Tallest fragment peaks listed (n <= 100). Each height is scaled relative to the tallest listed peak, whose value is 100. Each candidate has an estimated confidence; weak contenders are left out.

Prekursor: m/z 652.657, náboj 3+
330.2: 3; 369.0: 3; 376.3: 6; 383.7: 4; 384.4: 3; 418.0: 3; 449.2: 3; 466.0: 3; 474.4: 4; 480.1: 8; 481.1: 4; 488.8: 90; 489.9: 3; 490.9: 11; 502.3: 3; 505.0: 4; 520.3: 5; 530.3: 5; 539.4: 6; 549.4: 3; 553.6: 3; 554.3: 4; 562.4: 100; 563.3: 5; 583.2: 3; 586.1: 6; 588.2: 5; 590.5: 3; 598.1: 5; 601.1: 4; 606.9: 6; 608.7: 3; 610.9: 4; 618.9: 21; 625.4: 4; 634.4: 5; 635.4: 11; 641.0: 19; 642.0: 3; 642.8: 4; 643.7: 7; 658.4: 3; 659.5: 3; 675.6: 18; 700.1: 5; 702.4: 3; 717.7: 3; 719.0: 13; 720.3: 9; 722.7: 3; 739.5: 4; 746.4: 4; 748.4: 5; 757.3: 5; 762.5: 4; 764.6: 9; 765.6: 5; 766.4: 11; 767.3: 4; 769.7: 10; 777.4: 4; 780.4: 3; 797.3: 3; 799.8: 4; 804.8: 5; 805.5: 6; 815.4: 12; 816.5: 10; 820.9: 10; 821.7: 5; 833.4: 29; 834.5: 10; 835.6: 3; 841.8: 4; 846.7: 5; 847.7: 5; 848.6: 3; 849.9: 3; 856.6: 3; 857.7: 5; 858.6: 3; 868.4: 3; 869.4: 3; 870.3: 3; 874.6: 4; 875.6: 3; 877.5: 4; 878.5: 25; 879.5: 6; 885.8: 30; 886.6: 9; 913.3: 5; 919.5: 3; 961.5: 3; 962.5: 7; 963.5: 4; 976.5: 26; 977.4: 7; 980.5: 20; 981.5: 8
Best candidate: AEFATSLLFPLNM(+15.99)ESNR (99%)
Precursor neutral mass: 1954.949 Da
Assigned peaks:
y(8)++	488.8
b(9)++	490.9
b(5)+	520.3
y(9)++	562.4
y(10)++	618.9
y(11)++	675.6
y(12)++	719.0
b(7)+	720.3
y(6)+	766.4
y(6)+ iso1	767.3
y(13)++	769.7
b(8)-H2O+	815.4
b(8)+	833.4
y(15)++	878.5
y(8)+	976.5
y(8)+ iso1	977.4
b(9)+	980.5
b(9)+ iso1	981.5

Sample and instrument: Organisms in this study: Bathymodiolus thermophilus and Bathymodiolus azoricus. The sample: material: gill tissue. Digestion was done with trypsin. Fragment masses are of low resolution, good to about 0.5 m/z.